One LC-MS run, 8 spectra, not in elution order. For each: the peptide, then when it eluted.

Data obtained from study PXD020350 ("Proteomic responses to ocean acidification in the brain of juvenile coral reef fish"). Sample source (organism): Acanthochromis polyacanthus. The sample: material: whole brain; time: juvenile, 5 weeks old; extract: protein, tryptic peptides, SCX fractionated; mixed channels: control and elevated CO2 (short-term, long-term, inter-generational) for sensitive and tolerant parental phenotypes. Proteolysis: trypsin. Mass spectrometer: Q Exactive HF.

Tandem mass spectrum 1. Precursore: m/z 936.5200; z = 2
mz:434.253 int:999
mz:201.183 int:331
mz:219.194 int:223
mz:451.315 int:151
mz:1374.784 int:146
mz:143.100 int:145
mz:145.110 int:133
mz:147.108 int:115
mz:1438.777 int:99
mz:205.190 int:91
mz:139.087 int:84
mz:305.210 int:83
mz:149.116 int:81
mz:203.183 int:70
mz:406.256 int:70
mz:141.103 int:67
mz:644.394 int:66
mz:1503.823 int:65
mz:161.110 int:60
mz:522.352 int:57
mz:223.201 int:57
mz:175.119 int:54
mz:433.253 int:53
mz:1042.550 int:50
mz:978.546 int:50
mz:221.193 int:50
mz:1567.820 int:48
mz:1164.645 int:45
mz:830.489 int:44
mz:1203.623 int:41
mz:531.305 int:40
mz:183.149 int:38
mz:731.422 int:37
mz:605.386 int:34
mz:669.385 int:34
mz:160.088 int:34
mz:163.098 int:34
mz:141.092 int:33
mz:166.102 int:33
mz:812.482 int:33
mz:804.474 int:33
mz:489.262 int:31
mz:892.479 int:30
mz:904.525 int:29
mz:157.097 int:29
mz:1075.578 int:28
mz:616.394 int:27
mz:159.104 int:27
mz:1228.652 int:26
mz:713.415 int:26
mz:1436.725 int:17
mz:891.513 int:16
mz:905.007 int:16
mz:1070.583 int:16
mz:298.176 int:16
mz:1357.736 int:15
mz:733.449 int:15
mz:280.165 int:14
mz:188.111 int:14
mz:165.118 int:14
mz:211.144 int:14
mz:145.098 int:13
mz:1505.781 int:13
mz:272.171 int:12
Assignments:
- 451.315: y1+
- 522.352: y2+
- 669.385: y3+
- 1042.550: y7+
- 1228.652: y9+
- 1438.777: y11+
- 434.253: b1+
- 531.305: b2+
- 644.394: b3+
- 731.422: b4+
- 830.489: b5+
- 1075.578: b8+
- 605.386: y3-CH4SO+
- 733.449: y4-CH4SO+
- 891.513: y6-CH4SO+
- 978.546: y7-CH4SO+
- 1164.645: y9-CH4SO+
- 1374.784: y11-CH4SO+
- 713.415: b4-H2O+
- 812.482: b5-H2O+
- 406.256: a1+
- 616.394: a3+
- 183.149: int(PI-CO)
- 211.144: int(PI)
- 280.165: int(PIS-H2O)
- 298.176: int(PIS)
- 305.210: whole tag
Top candidate: [iTRAQ8plex]-EPISVSSAQM[Oxidation]AK[iTRAQ8plex]
Certainty: very high
Not ruled out: none
RT (min): 17.4

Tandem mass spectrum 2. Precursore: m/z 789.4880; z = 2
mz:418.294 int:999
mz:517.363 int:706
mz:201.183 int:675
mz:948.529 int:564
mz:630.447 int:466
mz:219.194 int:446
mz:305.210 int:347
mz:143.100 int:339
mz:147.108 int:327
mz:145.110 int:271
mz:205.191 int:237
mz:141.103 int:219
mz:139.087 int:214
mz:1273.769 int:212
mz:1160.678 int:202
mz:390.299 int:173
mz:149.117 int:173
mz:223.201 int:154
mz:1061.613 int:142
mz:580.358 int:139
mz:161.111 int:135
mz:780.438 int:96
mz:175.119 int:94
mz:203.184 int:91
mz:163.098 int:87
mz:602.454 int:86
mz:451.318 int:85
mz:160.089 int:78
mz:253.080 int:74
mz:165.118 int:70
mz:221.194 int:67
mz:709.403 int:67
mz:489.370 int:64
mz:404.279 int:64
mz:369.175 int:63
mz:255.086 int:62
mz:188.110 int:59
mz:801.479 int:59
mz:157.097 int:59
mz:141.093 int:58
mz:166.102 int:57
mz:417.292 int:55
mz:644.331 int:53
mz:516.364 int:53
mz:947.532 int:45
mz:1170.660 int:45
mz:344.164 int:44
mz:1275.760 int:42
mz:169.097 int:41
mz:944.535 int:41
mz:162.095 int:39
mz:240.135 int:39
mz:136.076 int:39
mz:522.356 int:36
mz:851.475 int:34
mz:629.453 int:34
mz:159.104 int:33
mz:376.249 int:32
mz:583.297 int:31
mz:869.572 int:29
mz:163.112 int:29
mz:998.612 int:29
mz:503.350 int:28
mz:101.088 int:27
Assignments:
- 580.358: y2+
- 709.403: y3+
- 780.438: y4+
- 851.475: y5+
- 948.529: y6+
- 1061.613: y7+
- 1160.678: y8+
- 418.294: b1+
- 517.363: b2+
- 630.447: b3+
- 869.572: b6+
- 998.612: b7+
- 390.299: a1+
- 489.370: a2+
- 602.454: a3+
- 141.103: int(PA-CO)
- 169.097: int(PA)
- 240.135: int(PAA)
- 369.175: int(PAAE)
- 801.479: int(PAAEK[iTRAQ8plex])
- 305.210: whole tag
Top candidate: [iTRAQ8plex]-IVLPAAEK[iTRAQ8plex]E
Certainty: very high
Not ruled out: none
RT (min): 23.3

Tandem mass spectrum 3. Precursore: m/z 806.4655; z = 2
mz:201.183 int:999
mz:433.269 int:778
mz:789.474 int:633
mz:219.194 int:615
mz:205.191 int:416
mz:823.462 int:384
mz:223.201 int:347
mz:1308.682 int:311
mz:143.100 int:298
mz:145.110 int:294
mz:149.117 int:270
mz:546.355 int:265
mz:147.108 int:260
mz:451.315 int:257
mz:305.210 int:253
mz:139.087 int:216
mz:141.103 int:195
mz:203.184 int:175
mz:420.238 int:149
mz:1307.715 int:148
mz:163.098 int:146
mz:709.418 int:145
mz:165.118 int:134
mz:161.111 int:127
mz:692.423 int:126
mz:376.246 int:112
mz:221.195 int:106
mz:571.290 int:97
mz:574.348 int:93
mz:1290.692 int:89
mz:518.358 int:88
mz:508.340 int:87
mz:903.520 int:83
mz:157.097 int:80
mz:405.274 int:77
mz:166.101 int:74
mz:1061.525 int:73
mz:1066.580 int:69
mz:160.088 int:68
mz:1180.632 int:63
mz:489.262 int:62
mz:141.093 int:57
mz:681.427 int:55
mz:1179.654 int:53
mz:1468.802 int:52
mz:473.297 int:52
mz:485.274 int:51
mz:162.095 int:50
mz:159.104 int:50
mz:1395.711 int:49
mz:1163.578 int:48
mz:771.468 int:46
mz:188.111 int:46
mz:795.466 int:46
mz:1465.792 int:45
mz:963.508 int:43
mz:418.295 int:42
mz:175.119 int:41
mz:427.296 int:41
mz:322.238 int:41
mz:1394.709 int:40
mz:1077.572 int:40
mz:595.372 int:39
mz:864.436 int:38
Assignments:
- 451.315: y1+
- 508.340: y2+
- 595.372: y3+
- 692.423: y4+
- 789.474: y5+
- 903.520: y6+
- 1066.580: y7+
- 1179.654: y8+
- 433.269: b1+
- 546.355: b2+
- 709.418: b3+
- 823.462: b4+
- 771.468: y5-H2O+
- 405.274: a1+
- 518.358: a2+
- 681.427: a3+
- 795.466: a4+
- 305.210: whole tag
Top candidate: [iTRAQ8plex]-QIYNPPSGK[iTRAQ8plex]
Certainty: very high
Not ruled out: none
RT (min): 16.3

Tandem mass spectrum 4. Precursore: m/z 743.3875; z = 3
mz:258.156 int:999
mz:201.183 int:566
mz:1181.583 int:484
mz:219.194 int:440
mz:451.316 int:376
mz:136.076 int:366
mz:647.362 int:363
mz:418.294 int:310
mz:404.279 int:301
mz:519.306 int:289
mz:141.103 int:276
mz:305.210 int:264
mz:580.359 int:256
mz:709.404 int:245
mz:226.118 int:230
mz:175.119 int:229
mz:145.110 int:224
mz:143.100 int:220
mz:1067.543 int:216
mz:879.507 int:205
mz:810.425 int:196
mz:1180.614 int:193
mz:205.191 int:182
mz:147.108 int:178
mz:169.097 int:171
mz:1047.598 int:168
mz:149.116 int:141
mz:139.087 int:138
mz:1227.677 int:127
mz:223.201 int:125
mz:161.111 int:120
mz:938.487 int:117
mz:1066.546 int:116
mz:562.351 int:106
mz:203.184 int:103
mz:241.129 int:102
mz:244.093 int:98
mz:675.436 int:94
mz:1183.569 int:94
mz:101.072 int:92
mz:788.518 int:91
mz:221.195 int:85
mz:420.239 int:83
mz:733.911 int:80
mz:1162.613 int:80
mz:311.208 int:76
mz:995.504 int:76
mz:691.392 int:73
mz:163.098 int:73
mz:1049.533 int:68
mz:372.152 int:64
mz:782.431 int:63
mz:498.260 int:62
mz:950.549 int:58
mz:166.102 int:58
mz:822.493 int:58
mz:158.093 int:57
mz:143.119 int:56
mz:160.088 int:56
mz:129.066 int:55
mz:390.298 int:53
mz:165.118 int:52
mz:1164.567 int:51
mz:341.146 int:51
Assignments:
- 451.316: y1+
- 580.359: y2+
- 709.404: y3+
- 822.493: y4+
- 879.507: y5+
- 950.549: y6+
- 1047.598: y7+
- 1162.613: y8+
- 404.279: b1+
- 519.306: b2+
- 647.362: b3+
- 810.425: b4+
- 938.487: b5+
- 995.504: b6+
- 1066.546: b7+
- 1181.583: b8+
- 562.351: y2-H2O+
- 691.392: y3-H2O+
- 1049.533: b7-NH3+
- 1164.567: b8-NH3+
- 782.431: a4+
- 226.118: int(PAG)
- 244.093: int(GAD)
- 341.146: int(GADP)
- 372.152: int(QGAD)
- 101.072: imm. Q
- 136.076: imm. Y
- 305.210: whole tag
Top candidate: [iTRAQ8plex]-VDQYQGADPAGLEEK[iTRAQ8plex]
Certainty: high
Not ruled out: none
RT (min): 22.4

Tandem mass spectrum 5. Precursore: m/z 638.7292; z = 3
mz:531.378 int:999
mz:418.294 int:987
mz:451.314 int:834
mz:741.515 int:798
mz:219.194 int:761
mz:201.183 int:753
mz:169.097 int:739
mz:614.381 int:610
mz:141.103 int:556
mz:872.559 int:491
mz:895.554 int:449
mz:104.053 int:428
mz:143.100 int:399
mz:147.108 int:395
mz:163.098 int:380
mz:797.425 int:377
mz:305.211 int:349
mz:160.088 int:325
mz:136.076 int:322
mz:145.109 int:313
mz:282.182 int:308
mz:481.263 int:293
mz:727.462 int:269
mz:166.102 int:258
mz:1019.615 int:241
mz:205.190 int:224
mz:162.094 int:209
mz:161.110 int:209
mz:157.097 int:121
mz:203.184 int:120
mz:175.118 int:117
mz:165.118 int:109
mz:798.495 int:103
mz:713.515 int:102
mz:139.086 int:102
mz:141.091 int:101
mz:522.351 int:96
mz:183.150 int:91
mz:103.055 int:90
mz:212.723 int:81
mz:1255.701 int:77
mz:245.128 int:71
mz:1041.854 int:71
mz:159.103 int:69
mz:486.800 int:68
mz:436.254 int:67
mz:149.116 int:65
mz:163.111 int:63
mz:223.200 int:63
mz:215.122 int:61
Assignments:
- 451.314: y1+
- 614.381: y2+
- 727.462: y3+
- 798.495: y4+
- 895.554: y5+
- 418.294: b1+
- 531.378: b2+
- 741.515: b4+
- 872.559: b5+
- 1019.615: b6+
- 713.515: a4+
- 141.103: int(PA-CO)
- 169.097: int(PA)
- 245.128: int(IM)
- 282.182: int(PAL)
- 104.053: imm. M
- 136.076: imm. Y
- 305.211: whole tag
Top candidate: [iTRAQ8plex]-ILPIMFPALYK[iTRAQ8plex]
Certainty: very high
Not ruled out: none
RT (min): 43.6

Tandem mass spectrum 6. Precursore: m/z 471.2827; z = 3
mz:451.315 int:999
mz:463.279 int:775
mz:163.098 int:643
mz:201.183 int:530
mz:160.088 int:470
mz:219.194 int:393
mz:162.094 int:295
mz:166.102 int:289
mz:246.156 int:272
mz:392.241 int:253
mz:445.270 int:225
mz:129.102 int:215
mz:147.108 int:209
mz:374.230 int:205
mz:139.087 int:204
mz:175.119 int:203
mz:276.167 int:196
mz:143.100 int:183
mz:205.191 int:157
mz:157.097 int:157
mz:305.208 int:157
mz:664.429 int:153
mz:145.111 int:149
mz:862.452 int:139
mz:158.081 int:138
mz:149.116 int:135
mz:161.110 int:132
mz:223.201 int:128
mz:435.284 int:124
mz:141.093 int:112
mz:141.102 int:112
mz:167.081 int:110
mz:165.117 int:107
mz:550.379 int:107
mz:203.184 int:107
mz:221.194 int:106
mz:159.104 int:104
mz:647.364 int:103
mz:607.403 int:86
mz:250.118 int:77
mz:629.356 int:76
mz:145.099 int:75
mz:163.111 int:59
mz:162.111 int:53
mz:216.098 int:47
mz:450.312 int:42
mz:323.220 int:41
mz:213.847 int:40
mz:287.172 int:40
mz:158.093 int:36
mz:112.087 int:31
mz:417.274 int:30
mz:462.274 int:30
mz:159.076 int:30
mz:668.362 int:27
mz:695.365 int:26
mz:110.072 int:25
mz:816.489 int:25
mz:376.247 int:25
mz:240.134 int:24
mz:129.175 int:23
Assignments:
- 451.315: y1+
- 550.379: y2+
- 607.403: y3+
- 664.429: y4+
- 392.241: b1+
- 463.279: b2+
- 647.364: b4+
- 862.452: b7+
- 374.230: y5-H2O++
- 445.270: b2-H2O+
- 629.356: b4-H2O+
- 435.284: a2+
- 216.098: int(TGG)
- 305.208: whole tag
Top candidate: [iTRAQ8plex]-SAPSTGGVK[iTRAQ8plex]
Certainty: very high
Not ruled out: none
RT (min): 10.8

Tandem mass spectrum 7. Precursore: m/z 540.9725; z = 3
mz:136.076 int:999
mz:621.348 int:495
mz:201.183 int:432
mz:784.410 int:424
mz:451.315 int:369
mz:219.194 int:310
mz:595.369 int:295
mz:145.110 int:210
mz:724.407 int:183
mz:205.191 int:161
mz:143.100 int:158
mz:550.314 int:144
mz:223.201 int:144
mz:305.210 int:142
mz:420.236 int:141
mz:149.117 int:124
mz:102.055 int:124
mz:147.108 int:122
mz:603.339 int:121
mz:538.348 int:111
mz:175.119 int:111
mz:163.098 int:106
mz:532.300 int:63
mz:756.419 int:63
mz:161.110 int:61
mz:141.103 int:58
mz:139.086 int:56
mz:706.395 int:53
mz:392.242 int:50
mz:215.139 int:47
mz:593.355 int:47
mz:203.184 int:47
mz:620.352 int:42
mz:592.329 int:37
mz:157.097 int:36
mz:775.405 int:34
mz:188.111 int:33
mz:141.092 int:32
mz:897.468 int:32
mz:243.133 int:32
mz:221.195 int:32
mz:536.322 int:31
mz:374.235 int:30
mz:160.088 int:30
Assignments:
- 451.315: y1+
- 538.348: y2+
- 595.369: y3+
- 724.407: y4+
- 392.242: b1+
- 550.314: b3+
- 621.348: b4+
- 784.410: b5+
- 706.395: y4-H2O+
- 532.300: b3-H2O+
- 603.339: b4-H2O+
- 593.355: a4+
- 756.419: a5+
- 215.139: int(IE-CO)
- 243.133: int(IE)
- 102.055: imm. E
- 136.076: imm. Y
- 305.210: whole tag
Top candidate: [iTRAQ8plex]-SASAYIEGSK[iTRAQ8plex]
Certainty: very high
Not ruled out: none
RT (min): 17.1

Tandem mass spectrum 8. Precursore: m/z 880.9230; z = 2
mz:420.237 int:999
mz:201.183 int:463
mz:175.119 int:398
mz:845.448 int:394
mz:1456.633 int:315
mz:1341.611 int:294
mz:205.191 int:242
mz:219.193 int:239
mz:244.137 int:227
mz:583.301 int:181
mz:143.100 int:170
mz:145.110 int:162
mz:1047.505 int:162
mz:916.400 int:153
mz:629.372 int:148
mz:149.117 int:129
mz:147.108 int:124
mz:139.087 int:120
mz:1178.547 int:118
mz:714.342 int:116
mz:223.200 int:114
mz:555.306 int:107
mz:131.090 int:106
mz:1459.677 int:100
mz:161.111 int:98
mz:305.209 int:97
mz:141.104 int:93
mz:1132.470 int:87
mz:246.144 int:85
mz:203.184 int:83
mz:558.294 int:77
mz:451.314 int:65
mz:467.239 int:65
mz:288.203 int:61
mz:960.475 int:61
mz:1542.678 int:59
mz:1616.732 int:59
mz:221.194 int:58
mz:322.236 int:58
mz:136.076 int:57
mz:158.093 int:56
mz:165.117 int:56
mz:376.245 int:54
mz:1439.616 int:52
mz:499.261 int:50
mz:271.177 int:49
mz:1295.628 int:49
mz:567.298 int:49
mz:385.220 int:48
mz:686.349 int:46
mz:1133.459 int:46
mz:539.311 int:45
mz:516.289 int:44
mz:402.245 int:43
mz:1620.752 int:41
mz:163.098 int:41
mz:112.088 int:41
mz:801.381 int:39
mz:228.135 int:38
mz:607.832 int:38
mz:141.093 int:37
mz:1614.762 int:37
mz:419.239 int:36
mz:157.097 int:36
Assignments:
- 175.119: y1+
- 288.203: y2+
- 402.245: y3+
- 516.289: y4+
- 629.372: y5+
- 845.448: y7+
- 960.475: y8+
- 1047.505: y9+
- 1178.547: y10+
- 1341.611: y11+
- 420.237: b1+
- 583.301: b2+
- 714.342: b3+
- 801.381: b4+
- 916.400: b5+
- 1132.470: b7+
- 158.093: y1-NH3+
- 271.177: y2-NH3+
- 385.220: y3-NH3+
- 499.261: y4-NH3+
- 555.306: a2+
- 686.349: a3+
- 228.135: int(LN)
- 112.088: imm. R-NH3
- 136.076: imm. Y
Top candidate: [iTRAQ8plex]-DYMSDSELNNLR
Certainty: very high
Not ruled out: none
RT (min): 24.3